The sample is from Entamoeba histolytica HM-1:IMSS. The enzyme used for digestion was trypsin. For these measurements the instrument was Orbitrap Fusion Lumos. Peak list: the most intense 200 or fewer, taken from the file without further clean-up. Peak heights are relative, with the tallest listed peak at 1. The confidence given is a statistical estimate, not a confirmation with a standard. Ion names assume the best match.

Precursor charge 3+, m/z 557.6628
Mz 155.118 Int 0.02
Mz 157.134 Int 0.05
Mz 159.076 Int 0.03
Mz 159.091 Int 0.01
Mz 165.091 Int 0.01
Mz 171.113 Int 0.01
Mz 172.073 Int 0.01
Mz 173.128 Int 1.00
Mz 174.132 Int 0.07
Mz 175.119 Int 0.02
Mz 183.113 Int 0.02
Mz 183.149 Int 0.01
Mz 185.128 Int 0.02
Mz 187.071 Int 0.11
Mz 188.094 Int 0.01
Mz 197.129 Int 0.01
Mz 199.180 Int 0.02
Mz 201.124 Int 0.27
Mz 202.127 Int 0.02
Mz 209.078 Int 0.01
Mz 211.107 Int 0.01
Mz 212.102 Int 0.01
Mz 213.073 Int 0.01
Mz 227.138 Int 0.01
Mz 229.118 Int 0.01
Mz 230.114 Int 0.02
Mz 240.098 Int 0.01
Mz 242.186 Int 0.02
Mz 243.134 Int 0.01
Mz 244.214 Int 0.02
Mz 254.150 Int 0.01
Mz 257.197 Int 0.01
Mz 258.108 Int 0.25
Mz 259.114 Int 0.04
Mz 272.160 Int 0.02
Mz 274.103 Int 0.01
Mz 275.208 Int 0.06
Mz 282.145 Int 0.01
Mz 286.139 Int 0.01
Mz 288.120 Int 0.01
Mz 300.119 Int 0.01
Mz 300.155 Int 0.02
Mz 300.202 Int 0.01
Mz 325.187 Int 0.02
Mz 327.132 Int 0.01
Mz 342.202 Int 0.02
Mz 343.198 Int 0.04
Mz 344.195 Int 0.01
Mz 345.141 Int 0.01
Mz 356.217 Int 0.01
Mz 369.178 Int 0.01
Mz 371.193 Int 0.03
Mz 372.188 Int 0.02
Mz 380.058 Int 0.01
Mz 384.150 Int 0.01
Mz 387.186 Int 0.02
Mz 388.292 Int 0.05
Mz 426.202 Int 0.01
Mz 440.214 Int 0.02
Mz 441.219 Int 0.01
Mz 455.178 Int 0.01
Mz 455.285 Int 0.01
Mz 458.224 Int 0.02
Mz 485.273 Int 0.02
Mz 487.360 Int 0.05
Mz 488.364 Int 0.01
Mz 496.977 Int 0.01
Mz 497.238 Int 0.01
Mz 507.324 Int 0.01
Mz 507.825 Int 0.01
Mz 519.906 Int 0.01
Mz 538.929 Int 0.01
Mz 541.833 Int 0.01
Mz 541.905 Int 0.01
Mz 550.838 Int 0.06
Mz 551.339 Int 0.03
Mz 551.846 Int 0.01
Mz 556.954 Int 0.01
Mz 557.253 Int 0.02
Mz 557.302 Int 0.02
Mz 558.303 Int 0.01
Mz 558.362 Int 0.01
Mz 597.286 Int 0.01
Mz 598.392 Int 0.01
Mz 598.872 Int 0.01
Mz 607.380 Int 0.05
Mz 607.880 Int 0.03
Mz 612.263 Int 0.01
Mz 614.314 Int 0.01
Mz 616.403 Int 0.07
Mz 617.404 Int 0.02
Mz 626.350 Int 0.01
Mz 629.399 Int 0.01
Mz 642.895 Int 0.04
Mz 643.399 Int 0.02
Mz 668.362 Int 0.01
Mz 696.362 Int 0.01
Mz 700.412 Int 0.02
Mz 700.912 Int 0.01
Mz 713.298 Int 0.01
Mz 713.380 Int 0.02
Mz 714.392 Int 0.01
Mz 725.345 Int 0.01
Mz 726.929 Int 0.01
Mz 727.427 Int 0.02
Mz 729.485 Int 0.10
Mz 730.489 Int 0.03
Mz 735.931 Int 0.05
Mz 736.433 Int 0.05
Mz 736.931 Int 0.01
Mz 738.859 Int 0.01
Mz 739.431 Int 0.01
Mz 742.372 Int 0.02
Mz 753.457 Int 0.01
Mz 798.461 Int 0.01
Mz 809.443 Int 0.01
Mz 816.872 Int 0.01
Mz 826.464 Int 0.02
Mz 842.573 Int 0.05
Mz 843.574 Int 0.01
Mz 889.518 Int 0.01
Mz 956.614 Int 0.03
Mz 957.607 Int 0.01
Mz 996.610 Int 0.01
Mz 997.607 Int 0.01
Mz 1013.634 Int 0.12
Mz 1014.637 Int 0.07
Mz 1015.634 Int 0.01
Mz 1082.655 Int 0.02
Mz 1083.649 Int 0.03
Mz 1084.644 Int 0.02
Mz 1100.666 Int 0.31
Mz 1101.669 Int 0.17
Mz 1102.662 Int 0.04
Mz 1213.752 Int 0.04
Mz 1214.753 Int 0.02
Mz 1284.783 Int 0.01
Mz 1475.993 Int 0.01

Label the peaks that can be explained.
157.134 is int AL-CO, 159.076 is int AD-CO, 171.113 is int VA, 172.073 is int GN, 173.128 is a2, 174.132 is a2 isotope, 183.113 is b2-H2O, 185.128 is int AL, 187.071 is int AD, 201.124 is b2, 202.127 is b2 isotope, 211.107 is int EV-H2O, 229.118 is int EV, 242.186 is int LK, 243.134 is int LE, 254.150 is b3-H2O, 257.197 is y2-H2O, 258.108 is int ADA, 259.114 is int ADA isotope, 272.160 is b3, 275.208 is y2, 286.139 is int VAD, 300.155 is int DAL, 342.202 is int LEV, 356.217 is int LLE, 369.178 is b4-H2O, 371.193 is int ADAL, 372.188 is int LSGN, 387.186 is b4, 388.292 is y3, 440.214 is b5-H2O, 441.219 is b5-H2O isotope, 455.285 is int LLEV, 458.224 is b5, 487.360 is y4, 488.364 is y4 isotope, 507.324 is y9++, 507.825 is y9++ isotope, 541.833 is y10-H2O++, 550.838 is y10++, 551.339 is y10++ isotope, 551.846 is y10++ 2nd isotope, 598.392 is y5-H2O, 598.872 is y11-NH3++, 607.380 is y11++, 607.880 is y11++ isotope, 616.403 is y5, 617.404 is y5 isotope, 642.895 is y12++, 643.399 is y12++ isotope, 700.412 is y13++, 700.912 is y13++ isotope, 726.929 is y14-H2O++, 727.427 is y14-H2O++ isotope, 729.485 is y6, 730.489 is y6 isotope, 735.931 is y14++, 736.433 is y14++ isotope, 736.931 is y14++ 2nd isotope, 842.573 is y7, 843.574 is y7 isotope, 956.614 is y8, 996.610 is y9-NH3, 997.607 is y9-NH3 isotope, 1013.634 is y9, 1014.637 is y9 isotope, 1015.634 is y9 2nd isotope, 1082.655 is y10-H2O, 1083.649 is y10-NH3, 1084.644 is y10-NH3 isotope, 1100.666 is y10, 1101.669 is y10 isotope, 1213.752 is y11, 1214.753 is y11 isotope, 1284.783 is y12

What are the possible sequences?
#1 TVADALSGNLLEVLKK: 0.99

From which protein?
Uncharacterized protein (EHI_055690, C4M7B1), residues 282 to 297.